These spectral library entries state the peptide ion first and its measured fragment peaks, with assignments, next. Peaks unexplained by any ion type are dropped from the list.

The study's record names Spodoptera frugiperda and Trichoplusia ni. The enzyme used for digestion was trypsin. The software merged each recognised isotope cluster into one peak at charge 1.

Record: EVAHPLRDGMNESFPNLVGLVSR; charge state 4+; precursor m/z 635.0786
120.081|16 <F immonium>; 201.124|4 <a2>; 212.103|18 <PN internal>; 325.187|4 <PNL internal>; 329.159|3 <RDG internal>
361.221|5 <y3>; 419.209|3 <b4-18>; 437.215|14 <b4>; 474.298|3 <y4>; 514.305|3 <y5-17>
531.326|100 <y5>; 630.394|47 <y6>; 675.325|5 <b12^2+>; 718.832|27 <b13^2+>; 743.482|5 <y7>
857.527|3 <y8>; 888.910|5 <b16-18^2+>; 918.483|4 <b8>; 1418.656|31 <b13-18>; 1565.718|42 <b14-18>
1583.723|47 <b14>; 1794.822|62 <b16>
Probability correct: 0.99

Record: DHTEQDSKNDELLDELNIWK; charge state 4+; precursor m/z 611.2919
147.112|10 <y1>; 159.092|24 <W immonium>; 229.118|13 <LD internal>; 245.077|15 <DE internal>; 253.093|36 <b2>
333.192|38 <y2>; 341.219|86 <LNI internal>; 446.277|11 <y3>; 472.202|11 <NDEL internal>; 483.186|12 <b4>
560.319|32 <y4>; 673.405|27 <y5>; 697.795|10 <b12-18^2+>; 795.293|9 <b7-18>; 802.450|30 <y6>
813.303|15 <b7>; 917.472|100 <y7>; 1170.471|22 <b10>; 1271.511|10 <a11>; 1281.502|18 <b11-18>
1299.509|68 <b11>; 1384.597|25 <a12>; 1395.568|22 <b12-17>; 1412.594|44 <b12>
Probability correct: 0.99

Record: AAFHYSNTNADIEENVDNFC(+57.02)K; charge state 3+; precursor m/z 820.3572
147.113|6 <y1>; 307.143|29 <y2>; 399.215|9 <a4>; 427.210|17 <b4>; 454.212|13 <y3>
495.211|11 <b9-17^2+>; 503.724|7 <b9^2+>; 562.278|9 <a5>; 568.256|25 <y4>; 590.270|27 <b5>
677.310|14 <b6>; 683.281|49 <y5>; 782.353|23 <y6>; 791.348|22 <b7>; 874.384|15 <b8-18>
892.396|25 <b8>; 896.396|32 <y7>; 1006.439|26 <b9>; 1025.440|24 <y8>; 1077.474|24 <b10>
1136.465|16 <y9-18>; 1154.477|50 <y9>; 1175.483|31 <b11-17>; 1192.500|100 <b11>; 1194.516|12 <y20^2+>
1267.566|13 <y10>; 1305.585|12 <b12>
Probability correct: 0.99